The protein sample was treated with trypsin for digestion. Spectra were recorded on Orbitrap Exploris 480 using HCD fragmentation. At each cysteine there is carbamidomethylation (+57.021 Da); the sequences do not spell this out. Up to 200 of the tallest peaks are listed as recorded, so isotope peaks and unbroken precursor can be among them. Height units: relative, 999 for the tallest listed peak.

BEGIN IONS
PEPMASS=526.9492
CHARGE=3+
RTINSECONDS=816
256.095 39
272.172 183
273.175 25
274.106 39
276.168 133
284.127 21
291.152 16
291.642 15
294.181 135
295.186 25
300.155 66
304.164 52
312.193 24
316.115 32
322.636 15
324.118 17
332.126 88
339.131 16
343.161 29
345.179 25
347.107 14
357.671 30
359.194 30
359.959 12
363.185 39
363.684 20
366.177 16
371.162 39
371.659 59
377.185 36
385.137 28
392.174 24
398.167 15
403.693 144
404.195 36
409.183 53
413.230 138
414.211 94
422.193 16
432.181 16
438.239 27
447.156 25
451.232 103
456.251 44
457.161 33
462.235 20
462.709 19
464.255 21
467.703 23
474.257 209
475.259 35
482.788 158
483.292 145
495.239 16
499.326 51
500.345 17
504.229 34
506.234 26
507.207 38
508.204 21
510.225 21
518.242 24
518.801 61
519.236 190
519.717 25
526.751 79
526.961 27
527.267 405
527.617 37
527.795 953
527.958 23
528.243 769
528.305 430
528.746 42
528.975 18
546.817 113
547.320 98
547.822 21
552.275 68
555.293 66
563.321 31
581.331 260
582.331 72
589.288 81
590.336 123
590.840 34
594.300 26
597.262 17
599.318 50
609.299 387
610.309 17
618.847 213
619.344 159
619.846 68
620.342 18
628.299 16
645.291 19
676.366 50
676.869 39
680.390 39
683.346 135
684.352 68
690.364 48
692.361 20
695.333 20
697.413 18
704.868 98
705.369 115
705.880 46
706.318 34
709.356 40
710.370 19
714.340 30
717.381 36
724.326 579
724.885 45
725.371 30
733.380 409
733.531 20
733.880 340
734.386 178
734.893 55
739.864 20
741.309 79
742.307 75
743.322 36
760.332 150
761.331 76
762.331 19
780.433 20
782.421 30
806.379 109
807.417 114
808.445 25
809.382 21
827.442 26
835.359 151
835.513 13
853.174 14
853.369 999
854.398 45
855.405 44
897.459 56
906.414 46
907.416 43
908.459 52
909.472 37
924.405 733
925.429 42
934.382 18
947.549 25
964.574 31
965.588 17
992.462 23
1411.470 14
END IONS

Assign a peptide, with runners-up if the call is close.
IGGDGSGAPAVPARPTR
Assignment confidence: 0.99

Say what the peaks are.
276.168 -> y2; 697.413 -> y6; 964.574 -> y9; 482.788 -> y9 2+; 546.817 -> y11 2+; 590.336 -> y12 2+; 618.847 -> y13 2+; 676.366 -> y14 2+; 704.868 -> y15 2+; 733.380 -> y16 2+; 343.161 -> b4; 680.390 -> y6-NH3; 947.549 -> y9-NH3; 581.331 -> y12-H2O 2+; 597.262 -> b8-H2O; 483.292 -> y9 2+ M+1; 547.320 -> y11 2+ M+1; 547.822 -> y11 2+ M+2; 590.840 -> y12 2+ M+1; 619.344 -> y13 2+ M+1; 619.846 -> y13 2+ M+2; 620.342 -> y13 2+ M+3; 676.869 -> y14 2+ M+1; 705.369 -> y15 2+ M+1; 733.880 -> y16 2+ M+1; 734.386 -> y16 2+ M+2; 734.893 -> y16 2+ M+3